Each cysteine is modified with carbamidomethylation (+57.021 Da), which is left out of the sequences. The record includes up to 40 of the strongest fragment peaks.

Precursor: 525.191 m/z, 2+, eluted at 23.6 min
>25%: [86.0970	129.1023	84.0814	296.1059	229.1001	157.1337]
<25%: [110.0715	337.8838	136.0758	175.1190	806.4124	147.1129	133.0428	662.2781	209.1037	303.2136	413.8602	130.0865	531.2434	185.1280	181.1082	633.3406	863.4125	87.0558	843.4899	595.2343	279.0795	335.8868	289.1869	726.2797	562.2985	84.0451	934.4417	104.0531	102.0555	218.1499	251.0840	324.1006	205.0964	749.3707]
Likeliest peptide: CYMGDM[Oxidation]EK (80%); or CYM[Oxidation]GDMEK (10%)
Localization is not certain.
Assignments under the best match: 84.05 (immonium E-H2O), 84.08 (immonium K-NH3), 102.06 (immonium E), 104.05 (immonium M), 129.10 (y(1)-H2O), 130.09 (y(1)-NH3), 133.04 (a(1)), 136.08 (immonium Y), 147.11 (y(1)), 296.11 (a(2)), 324.10 (b(2)), 531.24 (y(5)-CH4SO), 595.23 (y(5)), 662.28 (y(6)-CH4SO), 726.28 (y(6))

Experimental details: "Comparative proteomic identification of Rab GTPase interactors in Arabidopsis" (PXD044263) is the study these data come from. The sample was sourced from Arabidopsis thaliana. Liquid-grown seedling roots treated with NAA; DTSSP crosslinking, microsome solubilisation in CHAPS, anti-GFP magnetic bead co-IP; short SDS-PAGE, in-gel trypsin digestion; C18 nanoLC 60 min gradient, Q Exactive HF, top-12 HCD. Sample details: strain: Col-0; material: roots; treatment: naphthyl acetic acid; dose: 5 µM; time: 3 days after treatment (17 days growth); medium: 0.3x Murashige and Skoog, 1% sucrose, liquid; extract: anti-GFP co-immunoprecipitation of crosslinked microsomes. The sample was digested using trypsin.